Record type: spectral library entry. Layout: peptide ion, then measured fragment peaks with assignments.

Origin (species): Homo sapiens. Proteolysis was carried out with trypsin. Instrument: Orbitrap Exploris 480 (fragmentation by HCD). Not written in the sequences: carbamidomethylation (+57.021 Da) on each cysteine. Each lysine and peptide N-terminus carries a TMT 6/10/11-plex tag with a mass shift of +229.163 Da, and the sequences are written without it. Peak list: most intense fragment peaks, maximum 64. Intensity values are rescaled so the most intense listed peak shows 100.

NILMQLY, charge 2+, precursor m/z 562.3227
110.072 14
120.081 60
136.076 31 immonium Y
165.054 10
182.082 22 y1
227.850 21
230.170 46 tag ion
274.160 9
344.214 27 b1
376.276 26
400.278 11
429.303 20 a2
457.297 64 b2
570.382 100 b3
598.355 10
673.430 12 a4
701.424 61 b4
718.451 12
777.358 12
801.464 11
829.477 25 b5
P(correct): 0.99